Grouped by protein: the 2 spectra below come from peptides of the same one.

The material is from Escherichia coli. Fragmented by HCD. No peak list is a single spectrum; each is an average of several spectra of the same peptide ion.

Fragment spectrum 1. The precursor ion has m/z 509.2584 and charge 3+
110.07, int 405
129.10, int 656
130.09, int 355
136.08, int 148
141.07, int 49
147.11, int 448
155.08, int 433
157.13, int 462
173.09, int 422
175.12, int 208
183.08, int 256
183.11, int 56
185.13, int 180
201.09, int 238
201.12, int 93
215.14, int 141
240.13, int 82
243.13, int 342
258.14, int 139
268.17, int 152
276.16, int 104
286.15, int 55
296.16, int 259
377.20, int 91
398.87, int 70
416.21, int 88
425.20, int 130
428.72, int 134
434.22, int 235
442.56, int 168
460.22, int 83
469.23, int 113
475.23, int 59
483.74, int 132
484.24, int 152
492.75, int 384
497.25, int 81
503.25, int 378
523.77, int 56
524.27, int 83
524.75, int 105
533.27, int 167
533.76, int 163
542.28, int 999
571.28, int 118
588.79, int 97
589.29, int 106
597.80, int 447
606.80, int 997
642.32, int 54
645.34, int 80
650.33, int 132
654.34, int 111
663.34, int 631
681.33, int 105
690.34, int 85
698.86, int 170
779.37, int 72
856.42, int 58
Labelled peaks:
542.28	b5
606.80	y10(2+)
129.10	y1-H2O
663.34	y11(2+)
157.13	internal AL-CO
147.11	y1
597.80	y10-H2O(2+)
173.09	a2
110.07	H immonium
492.75	y8(2+)
503.25	parent-H2O(3+)
130.09	y1-NH3
243.13	internal LE
296.16	b3-H2O
183.08	b2-H2O
201.09	b2
434.22	y4
185.13	internal AL
698.86	y12(2+)
442.56	y11(3+)
533.27	y9-H2O(2+)
484.24	y8-NH3(2+)
215.14	internal LE-CO
258.14	y2-H2O
428.72	y7(2+)
483.74	y8-H2O(2+)
425.20	b4-H2O
571.28	y5
654.34	y11-H2O(2+)
681.33	b12-H2O(2+)
276.16	y2
377.20	y3
416.21	y4-H2O
690.34	b12(2+)
524.27	b5-H2O
856.42	y7
286.15	y5(2+)
Best candidate: EALEVQREHGTEK
P(correct): 0.99

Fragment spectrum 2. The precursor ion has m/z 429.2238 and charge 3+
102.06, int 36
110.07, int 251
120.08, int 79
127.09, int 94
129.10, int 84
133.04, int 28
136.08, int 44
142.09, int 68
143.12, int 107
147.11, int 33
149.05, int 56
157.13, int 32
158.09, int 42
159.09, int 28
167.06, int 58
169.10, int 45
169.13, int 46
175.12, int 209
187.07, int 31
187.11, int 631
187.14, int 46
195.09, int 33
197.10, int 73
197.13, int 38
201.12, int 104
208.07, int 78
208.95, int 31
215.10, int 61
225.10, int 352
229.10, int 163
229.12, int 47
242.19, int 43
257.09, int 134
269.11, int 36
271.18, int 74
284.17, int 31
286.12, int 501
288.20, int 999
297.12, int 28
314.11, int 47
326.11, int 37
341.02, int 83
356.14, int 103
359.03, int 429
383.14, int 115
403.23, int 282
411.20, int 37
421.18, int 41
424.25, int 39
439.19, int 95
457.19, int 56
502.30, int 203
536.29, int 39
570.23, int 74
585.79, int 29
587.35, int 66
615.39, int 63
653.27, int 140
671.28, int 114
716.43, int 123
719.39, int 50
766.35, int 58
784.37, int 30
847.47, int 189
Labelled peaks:
288.20	y2
187.11	a2
225.10	internal SH
403.23	y3
110.07	H immonium
175.12	y1
502.30	y4
847.47	y7
653.27	b6-H2O
716.43	y6
671.28	b6
201.12	internal DL-CO
356.14	internal SHM
439.19	b4
570.23	b5
271.18	y2-NH3
197.10	internal SH-CO
615.39	y5
215.10	b2
766.35	b7-H2O
457.19	internal SHMT
229.12	internal DL
158.09	y1-NH3
421.18	b4-H2O
536.29	y9(2+)
411.20	a4
269.11	internal HM
784.37	b7
Best candidate: DVSHMTIVDLR
P(correct): 0.99

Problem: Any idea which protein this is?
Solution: Aminomethyltransferase (gcvT, P27248).

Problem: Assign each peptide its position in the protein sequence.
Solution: DVSHMTIVDLR (48-58), EALEVQREHGTEK (268-280).

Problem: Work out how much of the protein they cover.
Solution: They account for 24 of the protein's 364 residues (7%).